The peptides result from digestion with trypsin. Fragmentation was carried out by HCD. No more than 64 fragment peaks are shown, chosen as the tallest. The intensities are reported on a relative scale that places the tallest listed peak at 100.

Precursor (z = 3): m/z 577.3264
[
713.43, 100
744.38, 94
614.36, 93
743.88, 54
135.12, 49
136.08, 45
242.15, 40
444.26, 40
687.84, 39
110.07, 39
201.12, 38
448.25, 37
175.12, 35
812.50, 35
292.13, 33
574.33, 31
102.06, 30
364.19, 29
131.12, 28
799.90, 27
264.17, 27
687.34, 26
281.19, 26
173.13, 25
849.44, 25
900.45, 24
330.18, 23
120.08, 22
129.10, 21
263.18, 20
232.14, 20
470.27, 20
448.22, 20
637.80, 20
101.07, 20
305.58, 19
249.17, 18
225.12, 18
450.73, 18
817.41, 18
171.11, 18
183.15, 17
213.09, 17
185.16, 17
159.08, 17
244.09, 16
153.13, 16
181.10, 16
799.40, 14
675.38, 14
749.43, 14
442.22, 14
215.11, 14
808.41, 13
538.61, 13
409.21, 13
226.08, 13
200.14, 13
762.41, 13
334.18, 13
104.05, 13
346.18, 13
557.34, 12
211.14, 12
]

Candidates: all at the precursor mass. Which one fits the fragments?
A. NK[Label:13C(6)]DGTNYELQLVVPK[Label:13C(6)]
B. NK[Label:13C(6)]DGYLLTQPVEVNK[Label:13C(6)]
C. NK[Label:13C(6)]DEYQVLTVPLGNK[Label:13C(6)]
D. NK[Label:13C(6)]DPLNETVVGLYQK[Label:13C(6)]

Choice D (NK[Label:13C(6)]DPLNETVVGLYQK[Label:13C(6)]). Matching the b and y ions to the spectrum gives 3 for A, 3 for B, 4 for C and 12 for D.

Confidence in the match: 0.90
Peak labels:
- immonium Q, 101.07
- immonium E, 102.06
- y1-H2O, 135.12
- immonium Y, 136.08
- y1, 153.13
- b2-NH3, 232.14
- b2, 249.17
- y2-H2O, 263.18
- y2-NH3, 264.17
- y2, 281.19
- int(GLY), 334.18
- b3-H2O, 346.18
- b3, 364.19
- b7 2+, 409.21
- y3, 444.26
- b8-H2O 2+, 450.73
- y4, 557.34
- b5, 574.33
- y5, 614.36
- y12-NH3 2+, 675.38
- y6, 713.43
- b7-H2O, 799.40
- y7, 812.50
- b7, 817.41
- b8-H2O, 900.45